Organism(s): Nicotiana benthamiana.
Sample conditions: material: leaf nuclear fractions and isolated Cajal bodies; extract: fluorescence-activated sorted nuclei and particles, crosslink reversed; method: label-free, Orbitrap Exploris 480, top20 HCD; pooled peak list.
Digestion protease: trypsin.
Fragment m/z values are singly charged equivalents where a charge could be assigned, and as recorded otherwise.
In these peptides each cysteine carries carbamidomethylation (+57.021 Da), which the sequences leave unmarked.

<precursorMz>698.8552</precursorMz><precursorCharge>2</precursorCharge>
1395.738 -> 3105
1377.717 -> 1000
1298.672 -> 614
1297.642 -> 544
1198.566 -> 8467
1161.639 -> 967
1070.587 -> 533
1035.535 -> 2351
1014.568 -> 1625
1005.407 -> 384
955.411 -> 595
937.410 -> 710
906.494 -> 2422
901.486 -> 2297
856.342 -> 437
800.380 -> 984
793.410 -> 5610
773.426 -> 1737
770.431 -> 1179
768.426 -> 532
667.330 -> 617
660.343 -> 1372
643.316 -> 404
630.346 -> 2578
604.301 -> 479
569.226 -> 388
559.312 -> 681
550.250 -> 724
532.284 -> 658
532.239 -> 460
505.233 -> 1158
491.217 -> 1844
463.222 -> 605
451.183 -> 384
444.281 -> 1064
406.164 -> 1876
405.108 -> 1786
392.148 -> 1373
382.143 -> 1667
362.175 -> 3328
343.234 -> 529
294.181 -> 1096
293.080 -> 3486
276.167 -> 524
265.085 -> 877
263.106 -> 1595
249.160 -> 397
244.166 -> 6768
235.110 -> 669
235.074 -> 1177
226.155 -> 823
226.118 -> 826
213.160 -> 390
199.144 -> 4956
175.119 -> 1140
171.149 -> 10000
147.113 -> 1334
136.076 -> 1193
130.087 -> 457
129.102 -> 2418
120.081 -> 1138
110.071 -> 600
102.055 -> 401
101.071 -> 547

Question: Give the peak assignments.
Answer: 147.113 [y1 +K], 244.166 [y2 +P], 343.234 [y3 +V], 444.281 [y4 +T], 559.312 [y5 +D], 630.346 [y6 +A], 793.410 [y7 +Y], 906.494 [y8 +L], 1035.535 [y9 +E], 1198.566 [y10 +M[Dioxidation]], 1297.642 [y11 +V], 199.144 [b2 +VV], 362.175 [b3 +M[Dioxidation]], 491.217 [b4 +E], 604.301 [b5 +L], 129.102 [y1-H2O], 130.087 [y1-NH3], 226.155 [y2-H2O], 171.149 [a2], 463.222 [a4], 235.110 [int(YA)], 263.106 [int(VM[Dioxidation])], 265.085 [int(M[Dioxidation]E-CO)], 293.080 [int(M[Dioxidation]E)], 392.148 [int(VM[Dioxidation]E)], 406.164 [int(M[Dioxidation]EL)], 451.183 [int(YADT)], 505.233 [int(VM[Dioxidation]EL)], 569.226 [int(M[Dioxidation]ELY)], 102.055 [Imm-E], 136.076 [Imm-Y]

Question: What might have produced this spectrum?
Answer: VVM[Dioxidation]ELYADTVPK
Estimated probability: 90%